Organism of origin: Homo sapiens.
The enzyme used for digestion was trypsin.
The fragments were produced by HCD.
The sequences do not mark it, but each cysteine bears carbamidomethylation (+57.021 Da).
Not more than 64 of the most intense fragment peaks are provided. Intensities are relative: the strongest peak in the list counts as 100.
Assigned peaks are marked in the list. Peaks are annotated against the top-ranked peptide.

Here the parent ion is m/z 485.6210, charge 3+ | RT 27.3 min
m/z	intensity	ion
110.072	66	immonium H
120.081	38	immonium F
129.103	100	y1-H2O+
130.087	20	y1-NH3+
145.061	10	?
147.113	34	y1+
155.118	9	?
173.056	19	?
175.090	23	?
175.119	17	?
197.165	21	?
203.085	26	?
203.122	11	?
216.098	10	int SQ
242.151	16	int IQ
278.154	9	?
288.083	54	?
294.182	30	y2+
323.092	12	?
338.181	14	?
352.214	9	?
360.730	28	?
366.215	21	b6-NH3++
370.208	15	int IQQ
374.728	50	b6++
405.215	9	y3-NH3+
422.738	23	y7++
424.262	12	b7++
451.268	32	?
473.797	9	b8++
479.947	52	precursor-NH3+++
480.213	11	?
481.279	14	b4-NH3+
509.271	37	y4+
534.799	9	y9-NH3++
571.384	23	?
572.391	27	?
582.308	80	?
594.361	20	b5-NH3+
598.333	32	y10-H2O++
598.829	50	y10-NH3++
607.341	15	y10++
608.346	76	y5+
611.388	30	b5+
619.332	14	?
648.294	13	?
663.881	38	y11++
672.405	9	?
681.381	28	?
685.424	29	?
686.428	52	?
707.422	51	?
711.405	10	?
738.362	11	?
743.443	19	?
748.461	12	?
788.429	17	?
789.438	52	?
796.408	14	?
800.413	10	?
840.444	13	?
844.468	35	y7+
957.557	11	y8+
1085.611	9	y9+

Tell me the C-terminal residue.
K, lysine.

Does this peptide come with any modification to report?
No, none.

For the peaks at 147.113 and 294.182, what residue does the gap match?
gap=147.069; residue=phenylalanine (F); residue mass=147.068

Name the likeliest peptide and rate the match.
- KIQQIHVVSQFK: near certain, 99%